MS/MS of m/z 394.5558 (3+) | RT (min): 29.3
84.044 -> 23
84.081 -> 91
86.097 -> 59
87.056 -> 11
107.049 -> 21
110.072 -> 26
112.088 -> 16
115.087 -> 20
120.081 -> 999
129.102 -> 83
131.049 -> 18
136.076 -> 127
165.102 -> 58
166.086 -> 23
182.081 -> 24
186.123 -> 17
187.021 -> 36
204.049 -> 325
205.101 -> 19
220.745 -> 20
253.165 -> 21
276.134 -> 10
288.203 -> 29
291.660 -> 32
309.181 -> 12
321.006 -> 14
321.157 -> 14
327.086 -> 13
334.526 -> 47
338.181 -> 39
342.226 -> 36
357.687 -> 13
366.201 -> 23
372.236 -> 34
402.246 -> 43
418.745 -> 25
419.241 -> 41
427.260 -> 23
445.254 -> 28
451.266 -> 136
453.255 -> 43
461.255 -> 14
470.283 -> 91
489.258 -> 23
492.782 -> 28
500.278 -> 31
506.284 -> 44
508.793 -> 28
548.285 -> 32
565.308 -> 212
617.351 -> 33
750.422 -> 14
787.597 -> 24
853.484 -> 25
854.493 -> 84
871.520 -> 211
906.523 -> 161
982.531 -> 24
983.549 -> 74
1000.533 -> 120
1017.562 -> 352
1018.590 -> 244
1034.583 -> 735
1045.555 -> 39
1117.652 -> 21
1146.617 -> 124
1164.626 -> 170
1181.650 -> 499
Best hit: FQRGKNLRY (near certain)
Modified residues: none
Monoisotopic mass: 1180.6465 Da
Share of listed intensity explained: 63%
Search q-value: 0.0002
Protein: Matrin-3 (MATR3, P43243)
Measured neutral mass: 1180.646 Da
Order not shown by the fragments: none
Annotation: 84.044 (imm Q-NH3), 84.081 (imm K-NH3), 86.097 (imm L/I), 87.056 (imm N), 112.088 (imm R-NH3), 120.081 (imm F), 136.076 (imm Y), 182.081 (y1), 186.123 (int(GK)), 276.134 (b2), 309.181 (b5 2+), 321.157 (y2-NH3), 338.181 (y2), 342.226 (int(RGK)), 357.687 (b6-NH3 2+), 366.201 (b6 2+), 445.254 (y7-NH3 2+), 451.266 (y3), 470.283 (int(QRGK)), 489.258 (b4), 548.285 (y4-NH3), 565.308 (y4), 617.351 (b5), 750.422 (y6), 906.523 (y7), 983.549 (b8-NH3), 1017.562 (y8-NH3), 1034.583 (y8), 1181.650 (precursor)

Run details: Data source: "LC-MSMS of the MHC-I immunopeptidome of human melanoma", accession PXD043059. organism=Homo sapiens. The sample: extract: MHC class I immunoprecipitated peptides. The peptides went into the measurement without being digested by a protease. MS instrument: orbitrap.